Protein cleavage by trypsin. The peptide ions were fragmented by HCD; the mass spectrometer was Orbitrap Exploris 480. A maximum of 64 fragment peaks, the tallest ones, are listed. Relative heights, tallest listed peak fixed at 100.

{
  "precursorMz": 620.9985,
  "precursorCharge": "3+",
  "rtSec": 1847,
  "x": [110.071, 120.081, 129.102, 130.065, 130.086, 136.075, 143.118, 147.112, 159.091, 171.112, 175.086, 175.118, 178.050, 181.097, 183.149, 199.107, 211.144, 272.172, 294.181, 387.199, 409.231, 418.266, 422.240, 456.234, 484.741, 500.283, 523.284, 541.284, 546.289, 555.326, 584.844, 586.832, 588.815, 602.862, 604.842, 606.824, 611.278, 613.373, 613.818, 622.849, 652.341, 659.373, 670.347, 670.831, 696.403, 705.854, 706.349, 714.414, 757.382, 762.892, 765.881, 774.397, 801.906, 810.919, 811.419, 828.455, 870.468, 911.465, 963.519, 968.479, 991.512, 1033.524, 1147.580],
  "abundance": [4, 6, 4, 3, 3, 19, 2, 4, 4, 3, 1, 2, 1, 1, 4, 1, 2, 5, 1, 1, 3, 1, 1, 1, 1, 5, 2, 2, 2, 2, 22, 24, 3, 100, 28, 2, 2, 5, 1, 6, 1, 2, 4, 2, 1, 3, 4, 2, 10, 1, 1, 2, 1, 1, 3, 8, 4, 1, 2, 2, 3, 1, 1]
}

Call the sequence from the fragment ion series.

The precursor is at m/z 620.9985, its charge is 3+, and its neutral mass is 1859.974 Da.

Stepping through the y ions from the C-terminus, beginning from water plus a proton (19.018):
y1 147.112: +128.094 = K
y ion 418.266: +271.154 = a stretch of undetermined residues
y ion 555.326: +137.060 = H
y ion 670.347: +115.021 = D
y ion 757.382: +87.035 = S
y ion 870.468: +113.086 = L/I
y ion 1033.524: +163.056 = Y
y ion 1147.580: +114.056 = N
Delta mass, final y ion to intact peptide (MH+): 713.40 = a stretch of undetermined residues

b-ion series, N-terminus onward, starting at 1.007 (a proton):
b ion 387.199: +386.192 = a stretch of undetermined residues
b ion 500.283: +113.084 = L/I
b ion 613.373: +113.090 = L/I
b ion 714.414: +101.041 = T
b ion 828.455: +114.041 = N
b ion 991.512: +163.057 = Y

Sequence with mass gaps: (386.192 Da)LLTNYLSDH(271.154 Da)K. Leu and Ile weigh the same, so both are written L.

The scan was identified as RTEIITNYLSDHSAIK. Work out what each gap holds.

The gap of 386.192 is RTE, calculated 386.191.
The gap of 271.154 is SAI, calculated 271.153.
Its calculated mass is 1859.974 Da, and the precursor gives 1859.974.

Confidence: 99%
Peak identities: 110.071 = immonium H | 129.102 = y_1-18 | 130.086 = y_1-17 | 136.075 = immonium Y | 147.112 = y_1 | 387.199 = b_3 | 418.266 = y_4 | 500.283 = b_4 | 555.326 = y_5 | 613.373 = b_5 | 652.341 = y_6-18 | 670.347 = y_6 | 696.403 = b_6-18 | 714.414 = b_6 | 757.382 = y_7 | 765.881 = b_13(2+) | 811.419 = b_7-17 | 828.455 = b_7 | 870.468 = y_8 | 963.519 = a_8 | 991.512 = b_8 | 1033.524 = y_9 | 1147.580 = y_10